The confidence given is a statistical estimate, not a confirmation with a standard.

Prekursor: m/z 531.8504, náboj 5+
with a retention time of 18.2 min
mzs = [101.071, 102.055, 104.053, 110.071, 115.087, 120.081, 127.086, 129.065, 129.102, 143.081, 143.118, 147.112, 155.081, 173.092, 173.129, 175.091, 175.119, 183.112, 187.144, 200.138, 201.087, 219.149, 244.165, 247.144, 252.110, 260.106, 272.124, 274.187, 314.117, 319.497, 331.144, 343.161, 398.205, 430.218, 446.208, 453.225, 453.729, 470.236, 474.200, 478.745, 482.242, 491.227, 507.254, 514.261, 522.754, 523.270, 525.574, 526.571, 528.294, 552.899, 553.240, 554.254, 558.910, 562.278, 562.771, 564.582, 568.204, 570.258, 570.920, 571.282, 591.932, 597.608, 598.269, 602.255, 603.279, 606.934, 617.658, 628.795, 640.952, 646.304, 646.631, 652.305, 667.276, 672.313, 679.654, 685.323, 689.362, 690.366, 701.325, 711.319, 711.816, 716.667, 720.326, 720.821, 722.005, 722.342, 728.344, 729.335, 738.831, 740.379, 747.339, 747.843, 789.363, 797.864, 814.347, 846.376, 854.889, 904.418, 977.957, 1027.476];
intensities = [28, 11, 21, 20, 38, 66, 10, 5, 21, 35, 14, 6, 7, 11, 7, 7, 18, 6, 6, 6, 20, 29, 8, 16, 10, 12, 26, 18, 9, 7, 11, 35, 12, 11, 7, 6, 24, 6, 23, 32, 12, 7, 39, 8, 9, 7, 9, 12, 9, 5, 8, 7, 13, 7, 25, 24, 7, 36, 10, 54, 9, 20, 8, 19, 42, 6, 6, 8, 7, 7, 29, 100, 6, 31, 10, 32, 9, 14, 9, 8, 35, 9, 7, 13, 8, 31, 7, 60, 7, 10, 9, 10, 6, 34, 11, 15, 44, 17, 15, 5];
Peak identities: 101.071 Q immonium, 102.055 E immonium, 104.053 M immonium, 110.071 H immonium, 115.087 a2+, 120.081 F immonium, 127.086 GP-CO internal, 143.081 b2+, 155.081 GP internal, 173.092 AE-CO internal, 175.119 y1+, 201.087 AE internal, 219.149 VF-CO internal, 247.144 VF internal, 252.110 NH internal, 260.106 MQ internal, 272.124 b3+, 319.497 y8+++, 331.144 AMQ internal, 343.161 b4+, 430.218 y7++, 446.208 a5+, 470.236 y8-NH3++, 474.200 b5+, 478.745 y8++, 507.254 y9++, 562.771 y10-NH3++, 570.258 y15+++, 571.282 y10++, 602.255 b6+, 603.279 y16+++, 628.795 y11++, 652.305 y17+++, 672.313 y12++, 685.323 y18+++, 701.325 b7+, 720.326 y13-H2O++, 720.821 y13-NH3++, 729.335 y13++, 797.864 y14++, 846.376 y15-NH3++, 854.889 y15++, 904.418 y16++, 977.957 y17++, 1027.476 y18++
Proposed peptide: AAEAMQVFVNHNSDQGPNGHGYRR 99%
Modifications: none; Elemental formula: C111H167N39O36S; Protein match: Hyalurononglucosaminidase (Amuc_0052, B2ULA9); Protein positions: 415-438; Taxon: Akkermansia muciniphila; Measured neutral mass: 2654.216 Da; Order not shown by the fragments: N18-R23

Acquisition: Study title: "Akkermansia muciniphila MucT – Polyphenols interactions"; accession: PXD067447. The sample was taken from Akkermansia muciniphila ATCC BAA-835. Experimental condition: strain: MucT (ATCC BAA-835); material: cells; medium: basal medium; treatment: vehicle control; time: 21 h. The digestion used trypsin. Spectra from Orbitrap Exploris 480, fragmentation method HCD.